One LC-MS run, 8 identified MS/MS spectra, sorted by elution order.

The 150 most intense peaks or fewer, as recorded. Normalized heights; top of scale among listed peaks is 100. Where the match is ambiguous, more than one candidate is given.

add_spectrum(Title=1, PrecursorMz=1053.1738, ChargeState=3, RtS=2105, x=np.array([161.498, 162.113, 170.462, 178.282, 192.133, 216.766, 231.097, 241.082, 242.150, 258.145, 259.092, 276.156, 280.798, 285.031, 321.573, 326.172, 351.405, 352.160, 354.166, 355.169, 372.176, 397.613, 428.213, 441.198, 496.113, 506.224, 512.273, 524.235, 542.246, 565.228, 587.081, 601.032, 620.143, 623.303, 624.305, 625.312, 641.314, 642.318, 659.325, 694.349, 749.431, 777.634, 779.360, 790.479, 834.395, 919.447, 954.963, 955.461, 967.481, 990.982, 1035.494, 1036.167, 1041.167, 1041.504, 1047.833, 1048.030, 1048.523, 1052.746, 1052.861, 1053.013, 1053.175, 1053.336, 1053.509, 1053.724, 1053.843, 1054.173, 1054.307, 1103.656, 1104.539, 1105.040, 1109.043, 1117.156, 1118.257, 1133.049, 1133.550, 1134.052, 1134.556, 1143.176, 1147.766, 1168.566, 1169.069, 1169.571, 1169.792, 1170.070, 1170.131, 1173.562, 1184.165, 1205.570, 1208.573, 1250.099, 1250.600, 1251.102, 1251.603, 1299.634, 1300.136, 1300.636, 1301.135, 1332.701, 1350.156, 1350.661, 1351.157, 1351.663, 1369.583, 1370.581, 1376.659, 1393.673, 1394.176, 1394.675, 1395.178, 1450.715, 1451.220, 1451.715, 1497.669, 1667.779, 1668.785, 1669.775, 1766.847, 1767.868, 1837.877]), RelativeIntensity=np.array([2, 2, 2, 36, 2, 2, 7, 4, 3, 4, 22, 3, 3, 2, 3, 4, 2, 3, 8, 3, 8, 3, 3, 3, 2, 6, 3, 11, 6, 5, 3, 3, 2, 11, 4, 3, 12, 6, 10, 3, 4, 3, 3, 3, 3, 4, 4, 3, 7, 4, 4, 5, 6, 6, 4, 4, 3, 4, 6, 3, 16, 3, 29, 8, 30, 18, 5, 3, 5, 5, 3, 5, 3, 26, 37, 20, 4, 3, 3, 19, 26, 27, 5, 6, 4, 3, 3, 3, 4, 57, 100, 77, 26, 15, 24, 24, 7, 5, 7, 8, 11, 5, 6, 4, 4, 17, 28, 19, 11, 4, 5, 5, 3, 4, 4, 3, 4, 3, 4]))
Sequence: EEISTVYAGDIAAAVGLKDTTTGDTLC[+71.0371]DEK
Confidence: 90%
Matched peaks: a(2) (231.097) | b(2)-H2O (241.082) | int AAV (242.150) | y(2)-H2O (258.145) | b(2) (259.092) | y(2) (276.156) | b(3)-H2O (354.166) | b(3)-H2O M+1 (355.169) | b(3) (372.176) | b(4)-H2O (441.198) | b(5)-H2O (542.246) | y(4) (565.228) | b(6)-H2O (641.314) | b(6)-H2O M+1 (642.318) | b(6) (659.325) | y(6) (779.360) | y(15)++ (834.395) | y(17)++ (919.447) | y(18)++ (954.963) | y(18)++ M+1 (955.461) | prec+++ (1053.175) | prec+++ M+1 (1053.509) | prec+++ M+2 (1053.843) | prec+++ M+3 (1054.173) | y(21)++ (1104.539) | y(21)++ M+1 (1105.040) | y(22)++ (1133.049) | y(22)++ M+1 (1133.550) | y(22)++ M+2 (1134.052) | y(22)++ M+3 (1134.556) | y(23)++ (1168.566) | y(23)++ M+1 (1169.069) | y(23)++ M+2 (1169.571) | y(23)++ M+3 (1170.070) | y(24)++ (1250.099) | y(24)++ M+1 (1250.600) | y(24)++ M+2 (1251.102) | y(24)++ M+3 (1251.603) | y(25)++ (1299.634) | y(25)++ M+1 (1300.136) | y(25)++ M+2 (1300.636) | y(25)++ M+3 (1301.135) | y(26)++ (1350.156) | y(26)++ M+1 (1350.661) | y(26)++ M+2 (1351.157) | y(26)++ M+3 (1351.663) | y(12) (1369.583) | y(12) M+1 (1370.581) | y(27)++ (1393.673) | y(27)++ M+1 (1394.176) | y(27)++ M+2 (1394.675) | y(27)++ M+3 (1395.178) | y(13) (1497.669) | y(15) (1667.779) | y(15) M+1 (1668.785) | y(15) M+2 (1669.775) | y(16) (1766.847) | y(17) (1837.877)

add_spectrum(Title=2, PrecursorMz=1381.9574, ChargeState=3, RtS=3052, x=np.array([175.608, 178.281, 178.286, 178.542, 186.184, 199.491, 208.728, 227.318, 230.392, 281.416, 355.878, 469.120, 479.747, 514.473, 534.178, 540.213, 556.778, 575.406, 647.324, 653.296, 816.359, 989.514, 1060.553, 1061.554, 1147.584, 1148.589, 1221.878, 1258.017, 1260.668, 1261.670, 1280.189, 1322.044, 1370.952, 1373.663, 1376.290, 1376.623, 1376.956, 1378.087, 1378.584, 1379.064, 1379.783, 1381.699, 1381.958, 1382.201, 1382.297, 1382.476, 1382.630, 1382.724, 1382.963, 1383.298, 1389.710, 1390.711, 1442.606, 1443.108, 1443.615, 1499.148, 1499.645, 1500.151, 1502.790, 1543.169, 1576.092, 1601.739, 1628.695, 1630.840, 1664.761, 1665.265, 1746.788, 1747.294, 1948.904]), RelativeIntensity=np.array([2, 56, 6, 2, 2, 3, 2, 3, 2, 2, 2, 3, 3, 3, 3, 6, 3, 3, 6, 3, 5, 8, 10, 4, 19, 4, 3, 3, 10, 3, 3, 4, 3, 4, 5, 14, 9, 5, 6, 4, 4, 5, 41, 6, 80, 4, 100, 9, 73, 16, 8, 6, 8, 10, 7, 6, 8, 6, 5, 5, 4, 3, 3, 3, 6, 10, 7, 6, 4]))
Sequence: TM[+15.9949]QYLYANGDQHVFM[+15.9949]DTSSYEQLELSATQIEEELK
Confidence: 90%
Bonds covered: 12 of 34 | Order not fixed by the main ion series: T1-Y4, A7-E21, Q29-I30, E31-K35
Matched peaks: b(4) (540.213) | y(5) (647.324) | b(5) (653.296) | b(6) (816.359) | y(8) (989.514) | y(9) (1060.553) | y(9) M+1 (1061.554) | y(10) (1147.584) | y(10) M+1 (1148.589) | y(11) (1260.668) | y(11) M+1 (1261.670) | prec-NH3+++ (1376.290) | prec-NH3+++ M+1 (1376.623) | prec-NH3+++ M+2 (1376.956) | b(23)++ (1378.087) | b(23)++ M+1 (1378.584) | prec+++ (1381.958) | prec+++ M+1 (1382.297) | prec+++ M+2 (1382.630) | prec+++ M+3 (1382.963) | y(12) (1389.710) | y(12) M+1 (1390.711) | b(24)++ (1442.606) | b(24)++ M+1 (1443.108) | b(24)++ M+2 (1443.615) | b(25)++ (1499.148) | b(25)++ M+1 (1499.645) | b(25)++ M+2 (1500.151) | y(13) (1502.790) | b(28)++ (1628.695) | y(14) (1630.840) | y(29)++ (1664.761) | y(29)++ M+1 (1665.265)

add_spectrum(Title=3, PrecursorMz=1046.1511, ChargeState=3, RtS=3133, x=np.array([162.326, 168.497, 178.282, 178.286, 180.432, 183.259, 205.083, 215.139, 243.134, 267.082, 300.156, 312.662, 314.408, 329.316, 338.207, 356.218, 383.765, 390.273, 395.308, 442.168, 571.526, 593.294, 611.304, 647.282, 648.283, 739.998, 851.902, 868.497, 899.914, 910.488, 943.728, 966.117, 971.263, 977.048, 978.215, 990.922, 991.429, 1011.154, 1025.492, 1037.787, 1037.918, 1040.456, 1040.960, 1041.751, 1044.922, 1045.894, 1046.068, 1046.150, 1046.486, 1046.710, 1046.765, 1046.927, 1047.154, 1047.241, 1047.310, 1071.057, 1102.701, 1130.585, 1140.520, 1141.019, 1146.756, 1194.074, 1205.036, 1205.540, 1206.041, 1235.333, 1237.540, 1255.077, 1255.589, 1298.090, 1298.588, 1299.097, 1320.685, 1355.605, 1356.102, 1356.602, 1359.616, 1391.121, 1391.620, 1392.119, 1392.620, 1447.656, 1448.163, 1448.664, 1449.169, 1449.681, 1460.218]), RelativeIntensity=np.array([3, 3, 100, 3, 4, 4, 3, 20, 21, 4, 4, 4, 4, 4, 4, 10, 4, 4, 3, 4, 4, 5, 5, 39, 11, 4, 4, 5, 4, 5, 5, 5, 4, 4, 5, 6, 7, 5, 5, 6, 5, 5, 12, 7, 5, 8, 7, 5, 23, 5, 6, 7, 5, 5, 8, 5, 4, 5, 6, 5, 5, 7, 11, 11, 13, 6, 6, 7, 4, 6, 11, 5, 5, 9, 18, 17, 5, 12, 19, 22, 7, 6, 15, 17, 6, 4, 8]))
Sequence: EIIADSVETVVSAHWFDGM[+15.9949]VC[+71.0371]IPNC[+71.0371]DK
Confidence: 90%
Matched peaks: a(2) (215.139) | b(2) (243.134) | int IAD (300.156) | b(3)-H2O (338.207) | b(3) (356.218) | b(6)-H2O (611.304) | y(5) (647.282) | y(5) M+1 (648.283) | y(16)++ (990.922) | y(16)++ M+1 (991.429) | y(17)++ (1040.456) | y(17)++ M+1 (1040.960) | prec+++ (1046.150) | y(19)++ (1140.520) | y(19)++ M+1 (1141.019) | y(20)++ (1205.036) | y(20)++ M+1 (1205.540) | y(20)++ M+2 (1206.041) | y(10) (1237.540) | y(22)++ (1298.090) | y(22)++ M+1 (1298.588) | y(22)++ M+2 (1299.097) | y(23)++ (1355.605) | y(23)++ M+1 (1356.102) | y(23)++ M+2 (1356.602) | y(24)++ (1391.121) | y(24)++ M+1 (1391.620) | y(24)++ M+2 (1392.119) | y(24)++ M+3 (1392.620) | y(25)++ (1447.656) | y(25)++ M+1 (1448.163) | y(25)++ M+2 (1448.664) | y(25)++ M+3 (1449.169)

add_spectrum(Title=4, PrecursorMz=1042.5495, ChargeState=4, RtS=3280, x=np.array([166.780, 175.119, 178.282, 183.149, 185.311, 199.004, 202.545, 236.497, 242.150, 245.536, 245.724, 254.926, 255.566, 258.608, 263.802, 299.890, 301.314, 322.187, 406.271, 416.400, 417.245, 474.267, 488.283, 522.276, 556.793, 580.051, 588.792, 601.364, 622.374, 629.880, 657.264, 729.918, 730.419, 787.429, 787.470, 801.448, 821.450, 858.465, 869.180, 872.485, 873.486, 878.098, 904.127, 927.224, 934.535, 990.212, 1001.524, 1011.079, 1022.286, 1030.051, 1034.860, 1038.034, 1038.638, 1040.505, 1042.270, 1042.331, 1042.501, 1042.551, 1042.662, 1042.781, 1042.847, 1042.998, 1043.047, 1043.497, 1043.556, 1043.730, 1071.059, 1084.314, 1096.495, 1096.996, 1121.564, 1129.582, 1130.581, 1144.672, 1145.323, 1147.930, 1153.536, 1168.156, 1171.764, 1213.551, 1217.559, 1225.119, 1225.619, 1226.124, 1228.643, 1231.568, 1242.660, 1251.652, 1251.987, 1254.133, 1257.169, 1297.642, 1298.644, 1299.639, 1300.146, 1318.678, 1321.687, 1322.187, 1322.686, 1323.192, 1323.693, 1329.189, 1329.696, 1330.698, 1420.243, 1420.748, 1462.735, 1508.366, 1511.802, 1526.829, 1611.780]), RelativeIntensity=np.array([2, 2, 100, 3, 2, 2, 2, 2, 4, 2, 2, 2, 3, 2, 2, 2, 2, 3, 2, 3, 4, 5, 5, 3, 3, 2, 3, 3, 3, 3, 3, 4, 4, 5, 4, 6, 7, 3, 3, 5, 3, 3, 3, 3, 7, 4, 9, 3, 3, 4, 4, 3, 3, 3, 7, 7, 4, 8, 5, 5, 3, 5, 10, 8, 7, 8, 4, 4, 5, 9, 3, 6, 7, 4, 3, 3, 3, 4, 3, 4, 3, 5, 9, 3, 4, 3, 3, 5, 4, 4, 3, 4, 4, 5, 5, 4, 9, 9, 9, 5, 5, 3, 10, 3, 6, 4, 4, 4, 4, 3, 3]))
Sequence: IAHIISADLPIVSQIM[+15.9949]PGEHVQFEPVSLQEAEALAIER
Confidence: 99%
Bonds covered: 20 of 37 | Order not fixed by the main ion series: I1-H3, I4-D8, P10-I11, S13-Q14, P17-F23, P25-V26, E32-A33, I36-E37
Matched peaks: y(1) (175.119) | b(3) (322.187) | y(3) (417.245) | y(4) (488.283) | y(5) (601.364) | b(12)++ (622.374) | b(14)++ (729.918) | b(14)++ M+1 (730.419) | y(7) (801.448) | b(8) (821.450) | y(8) (872.485) | y(8) M+1 (873.486) | b(9) (934.535) | y(9) (1001.524) | prec++++ (1042.551) | y(10) (1129.582) | y(10) M+1 (1130.581) | b(11) (1144.672) | y(22)++ (1225.119) | y(22)++ M+1 (1225.619) | y(22)++ M+2 (1226.124) | y(11) (1242.660) | b(23)++ (1257.169) | y(23)++ (1298.644) | b(24)++ (1321.687) | b(24)++ M+1 (1322.187) | b(24)++ M+2 (1322.686) | b(24)++ M+3 (1323.192) | y(12) (1329.696) | y(12) M+1 (1330.698) | y(26)++ (1462.735)

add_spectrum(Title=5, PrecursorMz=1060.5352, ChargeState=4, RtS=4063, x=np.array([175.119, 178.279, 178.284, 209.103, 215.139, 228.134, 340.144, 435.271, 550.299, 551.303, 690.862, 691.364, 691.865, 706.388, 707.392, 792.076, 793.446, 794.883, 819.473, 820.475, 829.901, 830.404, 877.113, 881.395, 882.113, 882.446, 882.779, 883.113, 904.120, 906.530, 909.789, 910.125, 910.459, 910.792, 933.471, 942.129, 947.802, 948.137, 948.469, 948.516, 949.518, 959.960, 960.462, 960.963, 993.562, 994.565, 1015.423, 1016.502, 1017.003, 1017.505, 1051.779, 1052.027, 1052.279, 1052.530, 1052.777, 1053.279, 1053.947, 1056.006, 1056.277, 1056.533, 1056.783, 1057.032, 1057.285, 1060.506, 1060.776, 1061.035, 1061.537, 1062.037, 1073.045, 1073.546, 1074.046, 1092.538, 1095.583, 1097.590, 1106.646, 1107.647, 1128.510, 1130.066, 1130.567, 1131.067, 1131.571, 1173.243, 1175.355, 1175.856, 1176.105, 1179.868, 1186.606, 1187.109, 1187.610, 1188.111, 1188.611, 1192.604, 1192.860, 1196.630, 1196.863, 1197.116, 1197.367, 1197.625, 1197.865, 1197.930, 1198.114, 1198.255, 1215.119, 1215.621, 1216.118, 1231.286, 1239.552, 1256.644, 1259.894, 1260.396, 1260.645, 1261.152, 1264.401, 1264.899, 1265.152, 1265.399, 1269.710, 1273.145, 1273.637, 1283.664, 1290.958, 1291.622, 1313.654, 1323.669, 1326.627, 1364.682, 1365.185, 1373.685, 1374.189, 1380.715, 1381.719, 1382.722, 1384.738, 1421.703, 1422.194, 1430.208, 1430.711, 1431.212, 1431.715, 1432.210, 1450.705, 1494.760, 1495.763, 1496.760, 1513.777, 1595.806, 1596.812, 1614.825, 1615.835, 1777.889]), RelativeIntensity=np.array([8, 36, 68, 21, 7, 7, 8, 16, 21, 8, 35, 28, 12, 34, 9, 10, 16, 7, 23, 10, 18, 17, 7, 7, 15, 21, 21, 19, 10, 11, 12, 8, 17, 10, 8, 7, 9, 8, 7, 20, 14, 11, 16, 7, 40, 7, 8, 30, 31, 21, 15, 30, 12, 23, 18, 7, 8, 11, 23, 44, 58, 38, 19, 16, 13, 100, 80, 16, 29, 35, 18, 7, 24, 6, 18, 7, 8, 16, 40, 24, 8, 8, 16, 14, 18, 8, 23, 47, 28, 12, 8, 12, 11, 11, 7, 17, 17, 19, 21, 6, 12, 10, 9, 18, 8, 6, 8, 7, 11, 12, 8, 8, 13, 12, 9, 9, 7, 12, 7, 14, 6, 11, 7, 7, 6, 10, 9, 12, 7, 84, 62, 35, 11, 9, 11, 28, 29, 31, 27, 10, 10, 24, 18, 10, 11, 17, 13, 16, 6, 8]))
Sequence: AHMQENGIDEIIVHAPYIINIGNTTNPSTFELGVDFLR
Confidence: 99%
Bonds covered: 23 of 37 | Order not fixed by the main ion series: A1-H2, Q4-I8, D9-V13, H14-A15, P16-Y17, N23-T24, G33-V34, F36-L37
Matched peaks: y(1) (175.119) | b(2) (209.103) | b(3) (340.144) | y(3) (435.271) | y(4) (550.299) | y(4) M+1 (551.303) | y(12)++ (690.862) | y(12)++ M+1 (691.364) | y(12)++ M+2 (691.865) | y(6) (706.388) | y(6) M+1 (707.392) | y(7) (819.473) | y(7) M+1 (820.475) | b(15)++ (829.901) | b(15)++ M+1 (830.404) | b(8) (881.395) | b(24)+++ (882.113) | b(24)+++ M+1 (882.446) | b(24)+++ M+2 (882.779) | b(24)+++ M+3 (883.113) | y(8) (948.516) | y(8) M+1 (949.518) | b(17)++ (959.960) | b(17)++ M+1 (960.462) | b(17)++ M+2 (960.963) | b(18)++ (1016.502) | b(18)++ M+1 (1017.003) | b(18)++ M+2 (1017.505) | prec-NH3++++ (1056.277) | prec-NH3++++ M+1 (1056.533) | prec-NH3++++ M+2 (1056.783) | prec-NH3++++ M+3 (1057.032) | b(19)++ (1073.045) | b(19)++ M+1 (1073.546) | b(19)++ M+2 (1074.046) | y(9) (1095.583) | b(20)++ (1130.066) | b(20)++ M+1 (1130.567) | b(20)++ M+2 (1131.067) | b(20)++ M+3 (1131.571) | b(21)++ (1186.606) | b(21)++ M+1 (1187.109) | b(21)++ M+2 (1187.610) | b(21)++ M+3 (1188.111) | y(10) (1196.630) | b(22)++ (1215.119) | b(22)++ M+1 (1215.621) | b(22)++ M+2 (1216.118) | y(11) (1283.664) | b(24)-H2O++ (1313.654) | b(25)-NH3++ (1364.682) | b(25)-NH3++ M+1 (1365.185) | y(12) (1380.715) | y(12) M+1 (1381.719) | y(12) M+2 (1382.722) | b(26)-NH3++ (1421.703) | b(26)-NH3++ M+1 (1422.194) | b(26)++ (1430.208) | b(26)++ M+1 (1430.711) | b(26)++ M+2 (1431.212) | b(26)++ M+3 (1431.715) | b(13) (1450.705) | y(13) (1494.760) | y(13) M+1 (1495.763) | y(13) M+2 (1496.760) | y(14) (1595.806) | y(14) M+1 (1596.812)

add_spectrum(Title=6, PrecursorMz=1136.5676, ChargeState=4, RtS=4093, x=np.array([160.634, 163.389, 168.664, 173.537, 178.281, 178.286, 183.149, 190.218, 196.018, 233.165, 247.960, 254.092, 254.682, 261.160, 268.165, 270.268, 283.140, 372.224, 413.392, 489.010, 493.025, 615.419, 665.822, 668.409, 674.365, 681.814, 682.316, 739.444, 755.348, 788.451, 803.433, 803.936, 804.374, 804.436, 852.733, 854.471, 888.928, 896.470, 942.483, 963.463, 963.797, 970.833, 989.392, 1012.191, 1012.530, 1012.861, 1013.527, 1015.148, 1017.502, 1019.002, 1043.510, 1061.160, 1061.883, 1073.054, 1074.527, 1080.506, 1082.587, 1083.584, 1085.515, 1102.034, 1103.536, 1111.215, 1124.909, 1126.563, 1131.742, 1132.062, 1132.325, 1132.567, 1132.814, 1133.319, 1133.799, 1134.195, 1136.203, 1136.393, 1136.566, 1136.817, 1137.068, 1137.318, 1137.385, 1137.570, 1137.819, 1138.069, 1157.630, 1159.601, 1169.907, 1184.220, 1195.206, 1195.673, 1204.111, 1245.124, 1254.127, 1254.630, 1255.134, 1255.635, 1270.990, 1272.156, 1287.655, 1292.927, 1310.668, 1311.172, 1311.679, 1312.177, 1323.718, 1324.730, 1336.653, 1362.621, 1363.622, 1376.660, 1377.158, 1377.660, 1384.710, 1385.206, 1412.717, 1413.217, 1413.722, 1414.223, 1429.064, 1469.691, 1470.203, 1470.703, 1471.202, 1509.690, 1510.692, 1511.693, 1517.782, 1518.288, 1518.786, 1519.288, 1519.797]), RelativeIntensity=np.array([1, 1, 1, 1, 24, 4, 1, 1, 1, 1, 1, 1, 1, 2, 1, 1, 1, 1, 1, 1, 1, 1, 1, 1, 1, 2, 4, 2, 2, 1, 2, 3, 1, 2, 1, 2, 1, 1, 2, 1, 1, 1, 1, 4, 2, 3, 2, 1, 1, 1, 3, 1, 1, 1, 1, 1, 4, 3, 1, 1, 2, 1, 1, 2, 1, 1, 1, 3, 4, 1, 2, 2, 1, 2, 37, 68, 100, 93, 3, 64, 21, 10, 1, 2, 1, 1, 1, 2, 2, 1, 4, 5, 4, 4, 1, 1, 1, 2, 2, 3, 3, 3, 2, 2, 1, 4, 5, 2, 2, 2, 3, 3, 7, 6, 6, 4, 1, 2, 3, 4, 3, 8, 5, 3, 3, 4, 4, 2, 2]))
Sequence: IFIYHIDDTEDFPIGFLTDEDRVWPGQGAIDLDAHLSALK
Confidence: 90%
Bonds covered: 17 of 39 | Order not fixed by the main ion series: I1-F2, I3-H5, I6-D8, T9-D11, P13-I14, T18-V23, P25-Q27, G28-A29, D31-L32, H35-K40
Matched peaks: a(2) (233.165) | b(2) (261.160) | int PIG (268.165) | int PGQ (283.140) | y(6) (668.409) | b(5) (674.365) | b(11)++ (681.814) | y(7) (739.444) | b(12)++ (755.348) | y(16)++ (803.433) | y(16)++ M+1 (803.936) | y(16)++ M+2 (804.436) | y(8) (854.471) | b(15)++ (888.928) | y(17)++ (896.470) | y(28)+++ (1012.191) | y(28)+++ M+1 (1012.530) | y(28)+++ M+2 (1012.861) | b(8) (1017.502) | b(17)++ (1019.002) | y(20)-NH3++ (1073.054) | y(10) (1082.587) | y(10) M+1 (1083.584) | prec-H2O++++ (1132.062) | prec++++ (1136.566) | prec++++ M+1 (1136.817) | prec++++ M+2 (1137.068) | prec++++ M+3 (1137.318) | y(11) (1195.673) | y(23)-H2O++ (1245.124) | y(23)++ (1254.127) | y(23)++ M+1 (1254.630) | y(23)++ M+2 (1255.134) | y(23)++ M+3 (1255.635) | y(24)++ (1310.668) | y(24)++ M+1 (1311.172) | y(24)++ M+2 (1311.679) | y(24)++ M+3 (1312.177) | y(13) (1323.718) | y(13) M+1 (1324.730) | b(11) (1362.621) | b(11) M+1 (1363.622) | b(23)++ (1376.660) | b(23)++ M+1 (1377.158) | b(23)++ M+2 (1377.660) | y(26)++ (1412.717) | y(26)++ M+1 (1413.217) | y(26)++ M+2 (1413.722) | y(26)++ M+3 (1414.223) | b(24)++ (1469.691) | b(24)++ M+1 (1470.203) | b(24)++ M+2 (1470.703) | b(24)++ M+3 (1471.202) | b(12) (1509.690) | b(12) M+1 (1510.692) | b(12) M+2 (1511.693) | y(28)++ (1517.782) | y(28)++ M+1 (1518.288) | y(28)++ M+2 (1518.786) | y(28)++ M+3 (1519.288)

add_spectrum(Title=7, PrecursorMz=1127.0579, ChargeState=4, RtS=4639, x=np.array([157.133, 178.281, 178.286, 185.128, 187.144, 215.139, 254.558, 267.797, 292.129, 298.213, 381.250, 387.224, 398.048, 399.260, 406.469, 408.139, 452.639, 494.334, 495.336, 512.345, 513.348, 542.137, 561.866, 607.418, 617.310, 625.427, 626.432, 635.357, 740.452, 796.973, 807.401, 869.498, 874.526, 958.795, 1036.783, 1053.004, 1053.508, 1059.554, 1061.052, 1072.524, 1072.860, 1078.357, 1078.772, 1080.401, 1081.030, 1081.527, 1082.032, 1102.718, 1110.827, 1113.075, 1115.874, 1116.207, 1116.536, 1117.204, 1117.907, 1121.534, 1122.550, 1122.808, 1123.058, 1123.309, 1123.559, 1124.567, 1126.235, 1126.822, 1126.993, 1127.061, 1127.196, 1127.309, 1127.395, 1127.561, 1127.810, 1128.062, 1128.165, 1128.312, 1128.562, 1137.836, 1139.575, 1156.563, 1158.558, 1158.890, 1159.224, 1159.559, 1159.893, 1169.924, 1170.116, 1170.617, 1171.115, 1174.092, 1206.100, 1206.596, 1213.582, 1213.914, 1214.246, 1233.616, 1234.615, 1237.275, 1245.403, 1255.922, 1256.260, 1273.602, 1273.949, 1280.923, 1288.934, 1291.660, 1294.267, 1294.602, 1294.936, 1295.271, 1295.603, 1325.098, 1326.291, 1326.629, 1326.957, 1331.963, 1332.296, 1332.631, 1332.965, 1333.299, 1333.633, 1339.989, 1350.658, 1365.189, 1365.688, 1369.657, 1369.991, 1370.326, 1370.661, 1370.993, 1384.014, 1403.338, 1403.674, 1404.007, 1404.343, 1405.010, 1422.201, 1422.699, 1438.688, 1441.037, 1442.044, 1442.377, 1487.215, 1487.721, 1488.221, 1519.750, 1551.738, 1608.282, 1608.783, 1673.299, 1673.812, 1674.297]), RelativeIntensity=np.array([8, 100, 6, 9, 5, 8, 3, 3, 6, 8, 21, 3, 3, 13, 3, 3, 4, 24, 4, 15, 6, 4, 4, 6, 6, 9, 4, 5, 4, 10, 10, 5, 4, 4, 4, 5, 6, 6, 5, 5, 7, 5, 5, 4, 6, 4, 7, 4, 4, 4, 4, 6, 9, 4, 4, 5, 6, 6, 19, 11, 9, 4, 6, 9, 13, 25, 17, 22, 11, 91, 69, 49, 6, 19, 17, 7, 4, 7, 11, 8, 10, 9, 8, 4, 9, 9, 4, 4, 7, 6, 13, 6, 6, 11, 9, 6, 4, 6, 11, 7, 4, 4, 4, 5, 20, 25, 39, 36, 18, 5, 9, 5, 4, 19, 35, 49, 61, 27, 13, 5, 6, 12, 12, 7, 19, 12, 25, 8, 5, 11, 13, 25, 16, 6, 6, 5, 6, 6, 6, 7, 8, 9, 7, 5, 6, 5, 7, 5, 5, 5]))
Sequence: ALLTLIDEYQMLEEDGFIVAEHDREVELPETVGDLVM[+15.9949]TR
Confidence: 90%
Bonds covered: 16 of 38 | Order not fixed by the main ion series: A1-L2, L12-E14, D15-I18, A20-L28, P29-V32, G33-D34, L35-R39
Matched peaks: a(2) (157.133) | b(2) (185.128) | b(3) (298.213) | b(4)-H2O (381.250) | b(4) (399.260) | int DEY (408.139) | b(5)-H2O (494.334) | b(5)-H2O M+1 (495.336) | b(5) (512.345) | b(5) M+1 (513.348) | b(6)-H2O (607.418) | y(11)++ (617.310) | b(6) (625.427) | b(6) M+1 (626.432) | y(5) (635.357) | b(7) (740.452) | y(7) (807.401) | b(8) (869.498) | y(37)++++ (1081.030) | y(29)+++ (1115.874) | y(29)+++ M+1 (1116.207) | y(29)+++ M+2 (1116.536) | prec-H2O++++ (1122.550) | prec-NH3++++ (1122.808) | prec-NH3++++ M+1 (1123.058) | prec-NH3++++ M+2 (1123.309) | prec-NH3++++ M+3 (1123.559) | y(20)-CH4SO++ (1124.567) | prec++++ (1127.061) | prec++++ M+1 (1127.309) | prec++++ M+2 (1127.561) | prec++++ M+3 (1127.810) | y(20)++ (1156.563) | y(30)+++ (1158.558) | y(30)+++ M+1 (1158.890) | y(30)+++ M+2 (1159.224) | y(30)+++ M+3 (1159.559) | y(21)-CH4SO++ (1174.092) | y(21)++ (1206.100) | y(21)++ M+1 (1206.596) | y(11) (1233.616) | y(11) M+1 (1234.615) | y(32)+++ (1255.922) | y(32)+++ M+1 (1256.260) | b(11) (1291.660) | y(33)+++ (1294.267) | y(33)+++ M+1 (1294.602) | y(33)+++ M+2 (1294.936) | y(33)+++ M+3 (1295.271) | y(34)+++ (1331.963) | y(34)+++ M+1 (1332.296) | y(34)+++ M+2 (1332.631) | y(34)+++ M+3 (1332.965) | y(35)+++ (1369.657) | y(35)+++ M+1 (1369.991) | y(35)+++ M+2 (1370.326) | y(35)+++ M+3 (1370.661) | y(36)+++ (1403.338) | y(36)+++ M+1 (1403.674) | y(36)+++ M+2 (1404.007) | y(36)+++ M+3 (1404.343) | y(25)++ (1422.201) | y(25)++ M+1 (1422.699) | y(37)+++ (1441.037) | y(29)++ (1673.299) | y(29)++ M+1 (1673.812)

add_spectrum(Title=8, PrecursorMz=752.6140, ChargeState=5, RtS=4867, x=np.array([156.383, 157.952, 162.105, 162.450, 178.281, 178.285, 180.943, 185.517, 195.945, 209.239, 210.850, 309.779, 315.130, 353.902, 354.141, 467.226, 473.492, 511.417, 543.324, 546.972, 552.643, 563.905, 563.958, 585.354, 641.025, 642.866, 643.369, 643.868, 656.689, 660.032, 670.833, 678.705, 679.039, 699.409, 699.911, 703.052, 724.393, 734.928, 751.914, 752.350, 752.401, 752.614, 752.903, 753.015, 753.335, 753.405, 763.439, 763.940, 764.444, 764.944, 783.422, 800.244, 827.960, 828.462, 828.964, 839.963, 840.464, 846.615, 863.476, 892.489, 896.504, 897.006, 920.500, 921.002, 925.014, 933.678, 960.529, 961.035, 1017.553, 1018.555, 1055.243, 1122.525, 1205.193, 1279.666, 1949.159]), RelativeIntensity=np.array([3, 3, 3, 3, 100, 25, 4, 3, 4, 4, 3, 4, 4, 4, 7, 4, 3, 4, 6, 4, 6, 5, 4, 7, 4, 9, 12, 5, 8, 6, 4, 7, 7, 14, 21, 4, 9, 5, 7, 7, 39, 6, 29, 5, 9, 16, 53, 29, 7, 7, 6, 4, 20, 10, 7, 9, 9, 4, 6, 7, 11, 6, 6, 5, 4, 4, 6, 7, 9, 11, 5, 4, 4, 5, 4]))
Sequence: QAGNIILFIDELHTLIGAGGAEGAIDASNILKPSLAR
Confidence: 90%
Bonds covered: 13 of 36 | Order not fixed by the main ion series: Q1-T14, A27-K32, P33-R37
Matched peaks: int GGAE (315.130) | b(4)-NH3 (354.141) | b(5)-NH3 (467.226) | y(5) (543.324) | y(11)++ (585.354) | y(12)++ (642.866) | y(12)++ M+1 (643.369) | y(12)++ M+2 (643.868) | y(21)+++ (656.689) | y(13)++ (699.409) | y(13)++ M+1 (699.911) | y(14)++ (734.928) | prec^5 (752.614) | y(15)++ (763.439) | y(15)++ M+1 (763.940) | y(15)++ M+2 (764.444) | y(15)++ M+3 (764.944) | b(14)++ (783.422) | y(16)++ (827.960) | y(16)++ M+1 (828.462) | y(16)++ M+2 (828.964) | b(15)++ (839.963) | b(15)++ M+1 (840.464) | y(17)++ (863.476) | b(16)++ (896.504) | b(16)++ M+1 (897.006) | y(19)++ (920.500) | y(19)++ M+1 (921.002) | b(17)++ (925.014) | b(18)++ (960.529) | b(18)++ M+1 (961.035) | b(20)++ (1017.553)

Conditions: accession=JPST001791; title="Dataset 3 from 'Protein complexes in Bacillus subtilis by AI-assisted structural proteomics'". Derived from Bacillus subtilis subsp. subtilis str. 168. Recorded for this sample: strain: 168; material: cells, soluble proteome; treatment: in-cell crosslinking with DSSO; extract: crosslinked peptides enriched by cation exchange and size exclusion chromatography. The proteins were cleaved with trypsin. Acquisition instrument: Orbitrap Fusion Lumos.